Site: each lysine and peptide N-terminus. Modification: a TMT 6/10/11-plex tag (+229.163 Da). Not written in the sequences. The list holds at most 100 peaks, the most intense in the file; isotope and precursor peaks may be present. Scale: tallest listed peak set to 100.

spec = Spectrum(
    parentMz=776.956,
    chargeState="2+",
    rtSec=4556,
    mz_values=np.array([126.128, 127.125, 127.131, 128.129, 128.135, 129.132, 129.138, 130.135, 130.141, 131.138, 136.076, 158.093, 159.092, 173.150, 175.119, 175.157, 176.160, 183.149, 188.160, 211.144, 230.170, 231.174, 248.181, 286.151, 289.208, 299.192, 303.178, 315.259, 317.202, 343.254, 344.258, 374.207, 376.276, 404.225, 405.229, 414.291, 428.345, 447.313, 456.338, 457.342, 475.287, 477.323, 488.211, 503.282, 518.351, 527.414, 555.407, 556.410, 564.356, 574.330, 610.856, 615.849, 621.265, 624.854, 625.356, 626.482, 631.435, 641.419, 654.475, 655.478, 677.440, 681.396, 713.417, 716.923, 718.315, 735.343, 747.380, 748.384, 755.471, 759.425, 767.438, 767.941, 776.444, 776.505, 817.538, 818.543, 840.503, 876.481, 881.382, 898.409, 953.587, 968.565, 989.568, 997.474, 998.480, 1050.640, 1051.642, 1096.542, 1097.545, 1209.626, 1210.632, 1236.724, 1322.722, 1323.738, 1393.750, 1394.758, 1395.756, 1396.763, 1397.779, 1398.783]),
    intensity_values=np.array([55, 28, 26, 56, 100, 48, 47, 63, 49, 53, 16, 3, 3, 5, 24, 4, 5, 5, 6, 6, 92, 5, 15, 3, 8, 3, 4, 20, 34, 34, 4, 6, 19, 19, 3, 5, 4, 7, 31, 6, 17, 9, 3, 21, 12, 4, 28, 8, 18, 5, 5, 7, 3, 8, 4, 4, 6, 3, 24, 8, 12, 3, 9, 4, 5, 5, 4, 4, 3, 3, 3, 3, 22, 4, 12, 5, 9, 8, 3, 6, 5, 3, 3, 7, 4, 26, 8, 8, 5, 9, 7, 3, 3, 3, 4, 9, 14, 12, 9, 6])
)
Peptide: SWPLYLSTK
Conf.: 99%
PTMs: only the fixed ones | Molecular formula: C69[13C]8H119N13[15N]2O18 | Backbone bonds with an ion: 8 of 8 | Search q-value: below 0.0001 | From protein: isocitrate dehydrogenase (NADP(+)) (IDH1, A0A9L0TM63) | Protein positions: 431-439 | Precursor neutral mass: 1551.897 Da
Assigned peaks: 376.276 is y1; 477.323 is y2; 564.356 is y3; 677.440 is y4; 840.503 is y5; 953.587 is y6; 1050.640 is y7; 1236.724 is y8; 317.202 is b1; 503.282 is b2; 713.417 is b4; 876.481 is b5; 989.568 is b6; 289.208 is a1; 475.287 is a2; 374.207 is internal PLY; 574.330 is internal PLYLS; 136.076 is immonium Y; 159.092 is immonium W; 230.170 is cleaved tag; 126.128 is reporter; 127.125 is reporter; 127.131 is reporter; 128.129 is reporter; 128.135 is reporter; 129.132 is reporter; 129.138 is reporter; 130.135 is reporter; 130.141 is reporter; 131.138 is reporter; 231.174 is cleaved tag isotope; 1051.642 is y7 isotope

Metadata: This sample is of Equus caballus origin. The digest was prepared with trypsin. Instrument = Q Exactive HF.